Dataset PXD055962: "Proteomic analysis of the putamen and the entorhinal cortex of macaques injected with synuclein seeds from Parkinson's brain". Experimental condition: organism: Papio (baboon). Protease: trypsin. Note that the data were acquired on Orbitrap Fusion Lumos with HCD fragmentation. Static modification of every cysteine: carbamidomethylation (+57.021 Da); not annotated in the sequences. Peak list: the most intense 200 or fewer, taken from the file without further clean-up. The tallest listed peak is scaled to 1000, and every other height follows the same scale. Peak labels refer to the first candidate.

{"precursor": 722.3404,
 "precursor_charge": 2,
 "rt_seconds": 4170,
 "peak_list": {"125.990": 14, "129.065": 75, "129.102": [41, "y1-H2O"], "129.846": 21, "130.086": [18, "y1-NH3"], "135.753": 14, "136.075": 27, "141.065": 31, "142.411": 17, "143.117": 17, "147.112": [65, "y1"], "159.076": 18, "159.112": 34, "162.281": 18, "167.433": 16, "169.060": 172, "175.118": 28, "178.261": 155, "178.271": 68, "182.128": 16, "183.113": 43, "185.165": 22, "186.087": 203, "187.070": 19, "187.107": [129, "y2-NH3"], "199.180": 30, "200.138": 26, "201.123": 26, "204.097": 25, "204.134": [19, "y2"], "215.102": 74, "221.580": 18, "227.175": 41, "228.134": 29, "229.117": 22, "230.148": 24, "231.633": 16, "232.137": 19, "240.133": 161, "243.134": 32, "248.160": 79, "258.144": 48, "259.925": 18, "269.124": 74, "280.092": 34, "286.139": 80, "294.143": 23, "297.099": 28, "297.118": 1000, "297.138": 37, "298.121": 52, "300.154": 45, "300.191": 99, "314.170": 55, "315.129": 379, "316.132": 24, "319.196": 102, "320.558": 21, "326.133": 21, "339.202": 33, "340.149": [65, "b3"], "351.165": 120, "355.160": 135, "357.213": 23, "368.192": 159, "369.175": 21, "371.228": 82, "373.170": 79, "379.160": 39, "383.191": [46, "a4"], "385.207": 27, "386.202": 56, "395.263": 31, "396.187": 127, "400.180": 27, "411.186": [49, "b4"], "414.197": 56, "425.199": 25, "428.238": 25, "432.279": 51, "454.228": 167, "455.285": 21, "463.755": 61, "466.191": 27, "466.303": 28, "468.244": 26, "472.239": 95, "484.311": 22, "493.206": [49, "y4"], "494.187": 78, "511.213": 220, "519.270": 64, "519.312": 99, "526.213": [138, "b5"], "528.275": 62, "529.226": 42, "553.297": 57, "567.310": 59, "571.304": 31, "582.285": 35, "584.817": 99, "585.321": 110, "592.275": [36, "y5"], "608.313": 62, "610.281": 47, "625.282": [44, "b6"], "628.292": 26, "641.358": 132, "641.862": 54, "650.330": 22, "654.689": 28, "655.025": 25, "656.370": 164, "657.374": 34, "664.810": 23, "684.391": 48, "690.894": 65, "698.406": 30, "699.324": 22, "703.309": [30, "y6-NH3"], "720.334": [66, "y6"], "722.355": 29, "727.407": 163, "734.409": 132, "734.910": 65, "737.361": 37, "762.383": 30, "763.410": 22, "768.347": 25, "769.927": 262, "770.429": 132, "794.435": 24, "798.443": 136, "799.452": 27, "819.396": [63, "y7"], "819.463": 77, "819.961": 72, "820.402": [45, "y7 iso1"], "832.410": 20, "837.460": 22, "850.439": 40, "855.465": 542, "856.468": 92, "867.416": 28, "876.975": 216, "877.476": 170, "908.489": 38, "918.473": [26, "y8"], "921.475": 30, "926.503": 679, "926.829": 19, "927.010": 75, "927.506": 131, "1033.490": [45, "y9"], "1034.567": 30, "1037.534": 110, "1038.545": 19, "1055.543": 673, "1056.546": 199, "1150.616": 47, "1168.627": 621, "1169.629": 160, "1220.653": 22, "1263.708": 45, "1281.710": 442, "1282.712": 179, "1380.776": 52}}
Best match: [-17.0265]-QDLADVVQVCEGK - strong, 90%
Molecular formula: C60H98N16O23S; Calculated mass: 1442.6711 Da; Backbone bonds with an ion: 9 of 12; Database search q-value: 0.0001; Precursor neutral mass: 1442.666 Da
Further peaks fit a co-eluting peptide: EGQVDVASVLLEAGAAHSLATK/3 at m/z 722.72, with 187.070 -> b2 | 248.160 -> y2 | 315.129 -> b3 | 319.196 -> y3 | 414.197 -> b4 | 432.279 -> y4 | 519.312 -> y5 | 529.226 -> b5 | 628.292 -> b6 | 656.370 -> y6 | 699.324 -> b7 | 727.407 -> y7 | 798.443 -> y8 | 855.465 -> y9 | 926.503 -> y10 | 1055.543 -> y11 | 1168.627 -> y12 | 1281.710 -> y13 | 1380.776 -> y14